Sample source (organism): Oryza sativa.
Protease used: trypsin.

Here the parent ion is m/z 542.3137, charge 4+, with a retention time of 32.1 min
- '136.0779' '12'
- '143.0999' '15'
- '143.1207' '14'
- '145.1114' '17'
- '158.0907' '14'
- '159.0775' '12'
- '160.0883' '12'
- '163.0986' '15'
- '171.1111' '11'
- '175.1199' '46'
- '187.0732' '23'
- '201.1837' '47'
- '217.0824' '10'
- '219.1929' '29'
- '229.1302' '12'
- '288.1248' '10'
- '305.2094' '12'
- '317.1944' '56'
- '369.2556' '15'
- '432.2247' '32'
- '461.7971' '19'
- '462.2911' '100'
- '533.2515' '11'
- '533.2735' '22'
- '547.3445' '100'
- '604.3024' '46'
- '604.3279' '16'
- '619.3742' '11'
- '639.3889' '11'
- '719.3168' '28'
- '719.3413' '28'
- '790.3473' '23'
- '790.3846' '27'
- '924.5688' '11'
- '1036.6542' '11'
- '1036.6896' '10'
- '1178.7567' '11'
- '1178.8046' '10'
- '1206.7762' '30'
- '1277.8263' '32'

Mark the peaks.
175.1199 -> y1+, 317.1944 -> y3+, 432.2247 -> y4+, 533.2735 -> y5+, 604.3024 -> y6+, 719.3413 -> y7+, 790.3846 -> y8+, 369.2556 -> b1++, 462.2911 -> b3++, 1036.6542 -> b4+, 547.3445 -> b5++, 1206.7762 -> b6+, 1277.8263 -> b7+, 158.0907 -> y1-NH3+, 229.1302 -> y2-NH3+, 159.0775 -> internal-AD-CO, 187.0732 -> internal-AD, 217.0824 -> internal-TD

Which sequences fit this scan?
* [iTRAQ8plex]-K[iTRAQ8plex]ADIGIAVADATDAAR: 0.99

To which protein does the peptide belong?
Plasma membrane ATPase (Os04g0656100, Q7XPY2), residues 598 to 613 (shared; other genes: 11).

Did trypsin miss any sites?
1 found, after K1.

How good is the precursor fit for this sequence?
The error is -0.4 ppm relative to the theoretical m/z of 542.3139.

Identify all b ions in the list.
b1, b3, b4, b5, b6 and b7.